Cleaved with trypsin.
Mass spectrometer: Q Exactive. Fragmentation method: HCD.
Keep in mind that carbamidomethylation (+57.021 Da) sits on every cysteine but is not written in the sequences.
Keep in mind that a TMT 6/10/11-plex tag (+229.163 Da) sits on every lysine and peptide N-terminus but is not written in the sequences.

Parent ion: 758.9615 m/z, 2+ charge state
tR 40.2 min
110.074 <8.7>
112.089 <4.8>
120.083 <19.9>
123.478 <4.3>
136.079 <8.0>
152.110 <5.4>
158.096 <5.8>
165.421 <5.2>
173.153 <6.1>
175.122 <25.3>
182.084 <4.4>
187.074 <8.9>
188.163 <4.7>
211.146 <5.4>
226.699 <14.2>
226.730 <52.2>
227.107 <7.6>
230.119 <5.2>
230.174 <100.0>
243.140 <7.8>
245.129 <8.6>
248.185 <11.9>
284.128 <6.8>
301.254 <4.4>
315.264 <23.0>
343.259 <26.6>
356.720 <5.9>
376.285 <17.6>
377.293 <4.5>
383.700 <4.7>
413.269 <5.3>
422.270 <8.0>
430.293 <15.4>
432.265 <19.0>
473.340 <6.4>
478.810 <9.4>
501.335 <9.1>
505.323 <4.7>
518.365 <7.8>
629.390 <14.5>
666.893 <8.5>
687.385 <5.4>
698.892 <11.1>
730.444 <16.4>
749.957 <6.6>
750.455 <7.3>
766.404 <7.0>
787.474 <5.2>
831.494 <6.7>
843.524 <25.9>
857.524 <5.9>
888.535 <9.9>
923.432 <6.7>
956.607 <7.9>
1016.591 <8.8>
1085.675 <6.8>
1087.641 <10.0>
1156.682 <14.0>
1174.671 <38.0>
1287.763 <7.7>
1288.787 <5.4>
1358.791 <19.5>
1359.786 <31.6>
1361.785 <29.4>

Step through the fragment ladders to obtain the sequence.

Since the precursor at m/z 758.9615 has charge 2+, its neutral mass is 1515.908 Da.

From a start of water plus a proton (19.018), the y ions read from the C-terminal end:
y1 175.122: +156.104 = R
y? 432.265: +257.143 = a mass that would fit R + T
y? 787.474: +355.209 = a gap, left open
y? 888.535: +101.061 = T
y? 1016.591: +128.056 = Q
y? 1087.641: +71.050 = A
y? 1174.671: +87.030 = S
Whole peptide (MH+) minus the last y ion: 342.24 = L/I with the terminal +229.16

In the b series, reading runs from the N-terminus and begins at a proton (1.007):
b1 343.259: +342.252 = L/I with the terminal +229.16
b2 430.293: +87.034 = S
b3 501.335: +71.042 = A
b4 629.390: +128.055 = Q
b5 730.444: +101.054 = T
b6 843.524: +113.080 = L/I
b7 956.607: +113.083 = L/I
b9 1156.682: +200.075 = a mass that would fit A + E
Gap from the last b ion to MH+ - H2O: 342.22 = a gap, left open

Joining the ladders at b 956.607 and y 432.265: 129.05 = E
Joining the ladders at b 1156.682 and y 432.265: 71.02 = A
Joining the ladders at b 1156.682 and y 175.122: 186.12 = a mass that would fit S + V

From these steps alone: LSAQTLLEA[gap 186.12]R. Each L may be isoleucine.

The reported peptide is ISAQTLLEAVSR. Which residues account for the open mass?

Gap 186.12 -> VS (186.100)
Its calculated mass is 1515.882 Da, and the precursor gives 1515.908.

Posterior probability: 99%
Fragment annotation: 175.122: y(1), 432.265: y(4), 787.474: y(7), 888.535: y(8), 1016.591: y(9), 1087.641: y(10), 1174.671: y(11), 343.259: b(1), 430.293: b(2), 501.335: b(3), 629.390: b(4), 730.444: b(5), 843.524: b(6), 956.607: b(7), 1085.675: b(8), 1156.682: b(9), 158.096: y(1)-NH3, 245.129: y(2)-NH3, 315.264: a(1), 473.340: a(3), 749.957: prec-H2O 2+, 750.455: prec-NH3 2+, 112.089: R-NH3 immonium, 230.174: cleaved tag